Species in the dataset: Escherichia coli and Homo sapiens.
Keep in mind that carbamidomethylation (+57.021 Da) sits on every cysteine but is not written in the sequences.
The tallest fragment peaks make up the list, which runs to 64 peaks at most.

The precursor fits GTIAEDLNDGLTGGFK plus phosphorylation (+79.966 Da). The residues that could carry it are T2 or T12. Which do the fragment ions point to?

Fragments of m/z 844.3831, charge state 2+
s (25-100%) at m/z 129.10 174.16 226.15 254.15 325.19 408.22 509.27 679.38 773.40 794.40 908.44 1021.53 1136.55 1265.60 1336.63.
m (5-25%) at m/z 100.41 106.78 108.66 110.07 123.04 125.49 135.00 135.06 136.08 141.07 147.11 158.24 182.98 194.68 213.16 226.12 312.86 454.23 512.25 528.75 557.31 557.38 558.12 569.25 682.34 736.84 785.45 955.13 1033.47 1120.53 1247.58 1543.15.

Compatible with y9 at 908.44, y12 at 1265.60 and y13 at 1336.63: T2. Not compatible: T12. T2 carries the modification: GT[+79.9663]IAEDLNDGLTGGFK.

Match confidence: very strong, 99%
Peak annotations: 147.11 -> y1, 408.22 -> y4, 509.27 -> y5, 679.38 -> y7, 794.40 -> y8, 908.44 -> y9, 1021.53 -> y10, 1136.55 -> y11, 1265.60 -> y12, 1336.63 -> y13, 129.10 -> y1-H2O, 1247.58 -> y12-H2O, 141.07 -> b2-H3PO4, 254.15 -> b3-H3PO4, 325.19 -> b4-H3PO4, 454.23 -> b5-H3PO4, 569.25 -> b6-H3PO4, 682.34 -> b7-H3PO4